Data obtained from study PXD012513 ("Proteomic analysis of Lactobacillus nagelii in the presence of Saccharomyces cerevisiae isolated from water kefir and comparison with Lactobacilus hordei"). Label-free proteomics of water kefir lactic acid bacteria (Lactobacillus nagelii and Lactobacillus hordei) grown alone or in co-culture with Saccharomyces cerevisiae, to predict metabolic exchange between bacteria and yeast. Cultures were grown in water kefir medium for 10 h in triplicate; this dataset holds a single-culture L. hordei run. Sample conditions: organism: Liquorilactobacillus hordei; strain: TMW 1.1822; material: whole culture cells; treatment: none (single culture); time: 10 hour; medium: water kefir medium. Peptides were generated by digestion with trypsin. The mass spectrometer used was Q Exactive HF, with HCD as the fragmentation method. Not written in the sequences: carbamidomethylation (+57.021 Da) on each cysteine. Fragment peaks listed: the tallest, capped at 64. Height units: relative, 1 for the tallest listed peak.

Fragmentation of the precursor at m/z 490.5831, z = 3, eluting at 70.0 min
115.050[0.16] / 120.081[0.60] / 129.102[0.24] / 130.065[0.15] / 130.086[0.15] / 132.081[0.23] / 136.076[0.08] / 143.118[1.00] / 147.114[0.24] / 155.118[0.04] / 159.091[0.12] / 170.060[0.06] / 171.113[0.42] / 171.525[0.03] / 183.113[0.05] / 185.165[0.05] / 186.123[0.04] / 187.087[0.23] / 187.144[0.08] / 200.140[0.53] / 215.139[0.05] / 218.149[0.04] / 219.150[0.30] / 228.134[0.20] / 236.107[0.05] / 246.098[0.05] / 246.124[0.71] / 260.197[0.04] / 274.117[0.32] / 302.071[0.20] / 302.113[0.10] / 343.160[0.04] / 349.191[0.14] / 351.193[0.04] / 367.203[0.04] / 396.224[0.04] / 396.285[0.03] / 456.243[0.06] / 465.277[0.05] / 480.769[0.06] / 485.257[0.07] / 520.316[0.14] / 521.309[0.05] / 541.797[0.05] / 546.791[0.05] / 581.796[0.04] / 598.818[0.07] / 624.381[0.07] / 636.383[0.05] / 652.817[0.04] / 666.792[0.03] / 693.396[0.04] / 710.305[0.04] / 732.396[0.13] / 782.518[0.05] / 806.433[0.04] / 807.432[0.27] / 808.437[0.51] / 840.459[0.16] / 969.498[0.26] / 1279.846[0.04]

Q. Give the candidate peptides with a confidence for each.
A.
1. SWNIETDHNLIK [very high, 99%]

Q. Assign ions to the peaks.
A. 246.124: a2, 274.117: b2, 969.498: y8, 129.102: y1-18, 147.114: y1, 840.459: y7, 130.086: y1-17, 159.091: imm(W), 187.144: y3^2, 598.818: y10^2, 624.381: y5, 485.257: y8^2, 541.797: y9^2, 260.197: y2

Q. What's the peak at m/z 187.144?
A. m/z 187.144 is y3^2: the last 3 residues (LIK), charge 2+.

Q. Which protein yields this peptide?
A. Ferredoxin--NADP reductase (BSQ49_08185, A0A3Q8CM92, Liquorilactobacillus hordei), residues 255 to 266.